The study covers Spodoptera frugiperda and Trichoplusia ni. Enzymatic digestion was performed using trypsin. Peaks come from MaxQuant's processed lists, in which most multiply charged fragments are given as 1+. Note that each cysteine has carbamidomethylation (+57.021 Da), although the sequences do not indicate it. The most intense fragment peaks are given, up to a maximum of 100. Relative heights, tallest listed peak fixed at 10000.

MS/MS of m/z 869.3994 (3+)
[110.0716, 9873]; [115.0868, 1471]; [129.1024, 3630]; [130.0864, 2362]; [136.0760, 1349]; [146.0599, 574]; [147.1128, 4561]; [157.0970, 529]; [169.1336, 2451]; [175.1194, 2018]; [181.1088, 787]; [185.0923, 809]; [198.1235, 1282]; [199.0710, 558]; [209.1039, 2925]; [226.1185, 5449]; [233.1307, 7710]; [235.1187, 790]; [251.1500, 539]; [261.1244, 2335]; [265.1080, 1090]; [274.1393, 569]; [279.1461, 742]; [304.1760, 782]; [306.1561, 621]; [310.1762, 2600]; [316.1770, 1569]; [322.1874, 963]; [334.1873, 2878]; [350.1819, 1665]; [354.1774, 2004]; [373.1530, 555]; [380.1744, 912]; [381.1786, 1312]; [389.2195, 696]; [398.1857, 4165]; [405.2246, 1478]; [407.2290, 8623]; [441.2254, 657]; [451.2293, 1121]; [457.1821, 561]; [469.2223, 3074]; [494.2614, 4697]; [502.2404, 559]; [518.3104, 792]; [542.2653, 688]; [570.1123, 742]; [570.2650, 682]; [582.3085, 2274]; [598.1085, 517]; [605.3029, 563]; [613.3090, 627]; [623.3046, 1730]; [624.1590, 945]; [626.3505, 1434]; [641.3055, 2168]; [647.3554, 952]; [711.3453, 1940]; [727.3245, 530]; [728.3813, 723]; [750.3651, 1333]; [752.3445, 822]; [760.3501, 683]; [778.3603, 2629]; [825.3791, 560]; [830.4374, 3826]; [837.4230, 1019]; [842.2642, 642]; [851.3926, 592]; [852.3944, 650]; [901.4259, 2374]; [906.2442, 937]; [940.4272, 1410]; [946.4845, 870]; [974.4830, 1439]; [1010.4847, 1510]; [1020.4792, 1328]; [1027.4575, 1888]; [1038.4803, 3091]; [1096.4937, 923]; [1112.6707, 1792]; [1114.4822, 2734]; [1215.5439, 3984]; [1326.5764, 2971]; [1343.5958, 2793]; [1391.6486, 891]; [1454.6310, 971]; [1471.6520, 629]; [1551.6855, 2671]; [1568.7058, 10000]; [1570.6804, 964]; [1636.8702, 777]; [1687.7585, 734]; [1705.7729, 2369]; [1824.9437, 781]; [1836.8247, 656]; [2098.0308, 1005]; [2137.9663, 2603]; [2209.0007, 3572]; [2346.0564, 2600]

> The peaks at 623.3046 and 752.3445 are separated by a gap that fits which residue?
The gap equals 129.0399 and corresponds to glutamate (E), which has a residue mass of 129.0426.

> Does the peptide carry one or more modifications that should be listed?
Yes; oxidation on M1 and oxidation to kynurenine on W7.

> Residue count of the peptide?
22 residues.

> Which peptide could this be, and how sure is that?
M(ox)IHAIEW(kyn)HPQQTSSSTEESPYK [0.90]

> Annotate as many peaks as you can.
| m/z | ion |
|---|---|
| 147.1128 | y1 |
| 310.1762 | y2 |
| 407.2290 | y3 |
| 494.2614 | y4 |
| 623.3046 | y5 |
| 752.3445 | y6 |
| 940.4272 | y8 |
| 1027.4575 | y9 |
| 1114.4822 | y10 |
| 1215.5439 | y11 |
| 1343.5958 | y12 |
| 1471.6520 | y13 |
| 1568.7058 | y14 |
| 1705.7729 | y15 |
| 2137.9663 | y18 |
| 2209.0007 | y19 |
| 2346.0564 | y20 |
| 261.1244 | b2 |
| 398.1857 | b3 |
| 469.2223 | b4 |
| 235.1187 | b4 2+ |
| 582.3085 | b5 |
| 711.3453 | b6 |
| 901.4259 | b7 |
| 1038.4803 | b8 |
| 1391.6486 | b11 |
| 129.1024 | y1-H2O |
| 130.0864 | y1-NH3 |
| 389.2195 | y3-H2O |
| 1326.5764 | y12-NH3 |
| 1454.6310 | y13-NH3 |
| 727.3245 | y13-H2O 2+ |
| 1551.6855 | y14-NH3 |
| 1687.7585 | y15-H2O |
| 334.1873 | b3-CH4SO |
| 380.1744 | b3-H2O |
| 405.2246 | b4-CH4SO |
| 518.3104 | b5-CH4SO |
| 647.3554 | b6-CH4SO |
| 837.4230 | b7-CH4SO |
| 974.4830 | b8-CH4SO |
| 1020.4792 | b8-H2O |
| 825.3791 | b14-NH3 2+ |
| 1836.8247 | b16-H2O |
| 233.1307 | a2 |
| 441.2254 | a4 |
| 1010.4847 | a8 |
| 157.0970 | SP-CO internal |
| 181.1088 | HA-CO internal |
| 185.0923 | SP internal |
| 198.1235 | PQ-CO internal |
| 209.1039 | HA internal |
| 226.1185 | PQ internal |
| 251.1500 | IH internal |
| 322.1874 | IHA internal |
| 354.1774 | PQQ internal |
| 451.2293 | HAIE internal |
| 457.1821 | EW(kyn)H internal |
| 570.2650 | IEW(kyn)H internal |
| 110.0716 | immonium H |
| 136.0760 | immonium Y |

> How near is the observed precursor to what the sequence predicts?
Computed m/z 869.3991, giving +0.3 ppm error.

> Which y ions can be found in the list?
y1, y2, y3, y4, y5, y6, y8, y9, y10, y11, y12, y13, y14, y15, y18, y19 and y20.

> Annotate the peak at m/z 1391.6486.
m/z 1391.6486 is identified as b11, representing the first 11 residues (MIHAIEWHPQQ), charge 1+.

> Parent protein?
SFRICE_001170 (SFRICE_001170, A0A2H1WS83, Spodoptera frugiperda), residues 706 to 727; the same sequence is also encoded elsewhere (other genes: 1).